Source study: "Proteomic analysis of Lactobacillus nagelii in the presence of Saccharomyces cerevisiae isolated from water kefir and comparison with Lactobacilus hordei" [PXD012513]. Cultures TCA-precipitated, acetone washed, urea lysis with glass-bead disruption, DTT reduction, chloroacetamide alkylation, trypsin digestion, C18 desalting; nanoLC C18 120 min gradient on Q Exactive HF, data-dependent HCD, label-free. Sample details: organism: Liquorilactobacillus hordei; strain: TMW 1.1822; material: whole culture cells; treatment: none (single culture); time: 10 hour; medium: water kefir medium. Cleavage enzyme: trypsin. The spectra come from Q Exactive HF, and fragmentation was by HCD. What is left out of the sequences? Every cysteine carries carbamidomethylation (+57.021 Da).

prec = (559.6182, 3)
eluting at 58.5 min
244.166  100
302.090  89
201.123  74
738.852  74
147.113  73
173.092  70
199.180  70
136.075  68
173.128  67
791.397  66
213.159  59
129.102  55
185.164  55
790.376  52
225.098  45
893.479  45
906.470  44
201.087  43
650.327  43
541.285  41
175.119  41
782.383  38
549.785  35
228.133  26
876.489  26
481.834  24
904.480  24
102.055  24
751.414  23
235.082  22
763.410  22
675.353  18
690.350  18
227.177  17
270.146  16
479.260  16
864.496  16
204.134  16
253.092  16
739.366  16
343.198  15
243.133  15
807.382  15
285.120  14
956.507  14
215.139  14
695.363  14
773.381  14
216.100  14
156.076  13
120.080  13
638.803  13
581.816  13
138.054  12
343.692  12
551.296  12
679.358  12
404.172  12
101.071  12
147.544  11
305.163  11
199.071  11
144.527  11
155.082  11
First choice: LSSLENELTNDSAKR (confidence 0.99)
Molecular formula: C68H117N21O28; Theoretical neutral mass: 1675.8377 Da; Error: -2.9 ppm; Backbone bonds with an ion: 7 of 14; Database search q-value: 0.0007; Precursor neutral mass: 1675.833 Da; Residues whose order the peaks leave open: S3-L4, E5-E7, N10-K14
Fragment annotation: 175.119 = y1, 690.350 = y6, 791.397 = y7, 904.480 = y8, 638.803 = y11(2+), 782.383 = y14(2+), 201.123 = b2, 270.146 = b3-H2O, 173.128 = a2, 102.055 = immonium E
Another precursor seems to contribute: LLNDGHLIPK/2 at m/z 560.33, with 147.113 = y1, 227.177 = b2, 244.166 = y2, 650.327 = b6, 763.410 = b7, 876.489 = b8, 893.479 = y8